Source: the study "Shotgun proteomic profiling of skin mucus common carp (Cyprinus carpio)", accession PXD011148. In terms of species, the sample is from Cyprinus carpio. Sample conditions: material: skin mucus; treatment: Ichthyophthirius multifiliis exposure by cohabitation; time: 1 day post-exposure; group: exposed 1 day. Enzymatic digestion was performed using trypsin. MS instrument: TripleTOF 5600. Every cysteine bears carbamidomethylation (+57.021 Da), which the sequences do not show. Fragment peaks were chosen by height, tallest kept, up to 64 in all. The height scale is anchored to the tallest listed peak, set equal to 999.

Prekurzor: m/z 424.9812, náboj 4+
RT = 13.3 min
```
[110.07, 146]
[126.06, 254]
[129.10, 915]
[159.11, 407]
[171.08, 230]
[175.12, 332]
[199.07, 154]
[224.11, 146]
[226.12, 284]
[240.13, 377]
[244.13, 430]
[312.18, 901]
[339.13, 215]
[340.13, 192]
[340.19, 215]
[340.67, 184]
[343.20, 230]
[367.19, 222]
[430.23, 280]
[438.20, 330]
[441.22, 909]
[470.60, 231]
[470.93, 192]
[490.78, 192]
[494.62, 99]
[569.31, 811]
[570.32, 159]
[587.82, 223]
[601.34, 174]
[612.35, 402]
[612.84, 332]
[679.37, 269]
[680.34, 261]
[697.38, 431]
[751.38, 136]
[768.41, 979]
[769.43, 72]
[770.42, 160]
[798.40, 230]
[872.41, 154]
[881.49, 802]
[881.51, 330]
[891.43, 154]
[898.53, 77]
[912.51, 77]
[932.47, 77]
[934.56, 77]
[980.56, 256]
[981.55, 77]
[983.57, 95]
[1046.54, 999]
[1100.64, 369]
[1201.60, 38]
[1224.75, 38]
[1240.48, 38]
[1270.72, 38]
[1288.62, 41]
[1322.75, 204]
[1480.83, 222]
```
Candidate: ESASVDKVLAQKEHR
Reliability: 99%
Elemental formula: C71H121N23O25
Precursor mass error: +3.1 ppm
Bond coverage: 12 of 14
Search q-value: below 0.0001
From protein: Heterogeneous nuclear ribonucleoprotein A/B (LOC109102215, A0A8C1TRK7)
Residues: 123-137
Species: Cyprinus carpio
Order taken from the database: E1-S2, D6-K7
Marked peaks: 110.07 (immonium H); 175.12 (y1); 199.07 (b2-18); 312.18 (y2); 340.19 (y5-18^2); 343.20 (internal VDK); 441.22 (y3); 470.60 (y12^3); 490.78 (y8^2); 569.31 (y4); 612.35 (y10^2); 679.37 (y5-18); 680.34 (y5-17); 697.38 (y5); 751.38 (y6-17); 768.41 (y6); 798.40 (b8-18); 881.49 (y7); 980.56 (y8); 1322.75 (y11); 1480.83 (y13)